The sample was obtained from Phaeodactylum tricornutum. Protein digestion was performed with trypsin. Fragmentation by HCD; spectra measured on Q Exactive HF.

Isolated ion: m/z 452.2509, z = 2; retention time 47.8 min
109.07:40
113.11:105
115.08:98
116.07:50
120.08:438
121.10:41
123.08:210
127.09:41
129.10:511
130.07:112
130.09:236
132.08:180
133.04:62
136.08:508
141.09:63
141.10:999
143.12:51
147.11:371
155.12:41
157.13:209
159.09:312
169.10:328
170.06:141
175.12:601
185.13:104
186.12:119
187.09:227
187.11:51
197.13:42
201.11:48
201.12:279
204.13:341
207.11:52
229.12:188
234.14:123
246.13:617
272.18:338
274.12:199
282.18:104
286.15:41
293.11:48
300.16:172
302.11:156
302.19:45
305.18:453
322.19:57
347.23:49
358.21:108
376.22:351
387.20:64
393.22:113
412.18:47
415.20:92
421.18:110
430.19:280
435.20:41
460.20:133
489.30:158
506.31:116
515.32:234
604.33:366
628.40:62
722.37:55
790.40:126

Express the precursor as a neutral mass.
Subtract 1.00728 from the m/z and multiply the result by 2: 902.487 Da.

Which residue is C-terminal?
That is lysine (K).

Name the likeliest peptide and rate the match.
* LWDIATGK: 99%

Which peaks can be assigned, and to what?
mz,ion
129.10,y1-H2O
130.09,y1-NH3
147.11,y1
159.09,imm. W
186.12,y2-H2O
187.11,y2-NH3
204.13,y2
272.18,a2
300.16,internal DIA
305.18,y3
358.21,y4-H2O
376.22,y4
387.20,a3
415.20,b3
489.30,y5
604.33,y6
790.40,y7

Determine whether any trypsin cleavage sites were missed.
No.

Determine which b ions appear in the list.
b3.

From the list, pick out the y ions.
y1, y2, y3, y4, y5, y6 and y7.

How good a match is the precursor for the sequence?
The calculated value is m/z 452.2504, and the resulting error is +1.2 ppm.